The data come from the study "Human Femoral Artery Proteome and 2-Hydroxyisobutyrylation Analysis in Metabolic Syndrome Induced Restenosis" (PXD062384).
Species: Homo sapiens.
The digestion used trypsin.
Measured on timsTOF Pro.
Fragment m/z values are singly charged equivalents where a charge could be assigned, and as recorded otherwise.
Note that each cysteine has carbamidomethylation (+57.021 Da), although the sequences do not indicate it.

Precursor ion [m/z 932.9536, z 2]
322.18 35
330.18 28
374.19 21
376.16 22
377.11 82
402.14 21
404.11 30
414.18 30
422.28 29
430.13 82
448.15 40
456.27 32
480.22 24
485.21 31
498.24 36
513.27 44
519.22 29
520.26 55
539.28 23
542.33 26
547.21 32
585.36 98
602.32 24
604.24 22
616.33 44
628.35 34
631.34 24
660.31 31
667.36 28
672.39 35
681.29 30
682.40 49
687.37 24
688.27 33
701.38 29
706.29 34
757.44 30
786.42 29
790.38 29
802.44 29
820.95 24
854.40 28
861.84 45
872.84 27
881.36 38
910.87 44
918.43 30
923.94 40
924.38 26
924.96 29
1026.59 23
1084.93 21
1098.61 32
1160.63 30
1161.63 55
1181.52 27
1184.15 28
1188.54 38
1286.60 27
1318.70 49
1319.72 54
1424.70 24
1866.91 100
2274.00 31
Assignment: CDTAVGTPDYISPEVLK, 90%
Modified residues: only the fixed ones; Formula: C81H129N19O29S; Calculated monoisotopic mass: 1863.8924 Da; Matched intensity: 26%; Bond coverage: 7 of 16; Measured neutral mass: 1863.893 Da
Assignments:
377.11: b3
430.13: b4-H2O
448.15: b4
519.22: a5
547.21: b5
585.36: y5
604.24: b6
631.34: y11++
672.39: y6
786.42: y15-H2O++
923.94: p-H2O++
1160.63: y10
1318.70: y12